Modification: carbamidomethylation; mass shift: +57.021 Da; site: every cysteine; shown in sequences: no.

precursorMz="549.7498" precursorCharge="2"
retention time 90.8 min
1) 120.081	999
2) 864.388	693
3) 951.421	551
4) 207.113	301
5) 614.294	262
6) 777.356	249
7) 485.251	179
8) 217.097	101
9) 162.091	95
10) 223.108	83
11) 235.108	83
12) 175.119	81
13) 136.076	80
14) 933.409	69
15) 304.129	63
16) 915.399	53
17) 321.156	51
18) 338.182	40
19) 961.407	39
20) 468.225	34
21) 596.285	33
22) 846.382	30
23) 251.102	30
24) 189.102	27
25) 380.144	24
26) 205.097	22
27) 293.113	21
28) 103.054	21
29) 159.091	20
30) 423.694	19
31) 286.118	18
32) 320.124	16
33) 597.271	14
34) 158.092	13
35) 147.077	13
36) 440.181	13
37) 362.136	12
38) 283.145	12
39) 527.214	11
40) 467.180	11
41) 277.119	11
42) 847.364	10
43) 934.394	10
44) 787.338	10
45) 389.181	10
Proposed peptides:
#1 FSSYEFYR	99%
Modifications: none | Monoisotopic mass: 1097.4818 Da | Error: +2.9 ppm | Matched intensity: 92% | Bonds covered: 7 of 7 | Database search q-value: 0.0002 | Species: Saccharomyces cerevisiae | Residues the ladder does not order: none
Annotated peaks:
1) 120.081	999 "immonium F"
2) 864.388	693 "y6"
3) 951.421	551 "y7"
4) 207.113	301 "a2"
5) 614.294	262 "y4"
6) 777.356	249 "y5"
7) 485.251	179 "y3"
8) 217.097	101 "b2-H2O"
9) 162.091	95 "?"
10) 223.108	83 "SY-CO internal"
11) 235.108	83 "b2"
12) 175.119	81 "y1"
13) 136.076	80 "immonium Y"
14) 933.409	69 "y7-H2O"
15) 304.129	63 "b3-H2O"
16) 915.399	53 "?"
17) 321.156	51 "y2-NH3"
18) 338.182	40 "y2"
19) 961.407	39 "?"
20) 468.225	34 "y3-NH3"
21) 596.285	33 "y4-H2O"
22) 846.382	30 "y6-H2O"
23) 251.102	30 "SY internal"
24) 189.102	27 "?"
25) 380.144	24 "SYE internal"
26) 205.097	22 "?"
27) 293.113	21 "YE internal"
28) 103.054	21 "?"
29) 159.091	20 "?"
30) 423.694	19 "y6-H2O++"
31) 286.118	18 "?"
32) 320.124	16 "?"
33) 597.271	14 "y4-NH3"
34) 158.092	13 "y1-NH3"
35) 147.077	13 "?"
36) 440.181	13 "YEF internal"
37) 362.136	12 "SYE-H2O internal"
38) 283.145	12 "?"
39) 527.214	11 "SYEF internal"
40) 467.180	11 "SSYE internal"
41) 277.119	11 "EF internal"
42) 847.364	10 "y6-NH3"
43) 934.394	10 "y7-NH3"
44) 787.338	10 "?"
45) 389.181	10 "y5++"

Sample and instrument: Taxonomy: Saccharomyces cerevisiae. The peptides come from proteins digested with trypsin. Instrument used: Orbitrap Exploris 480.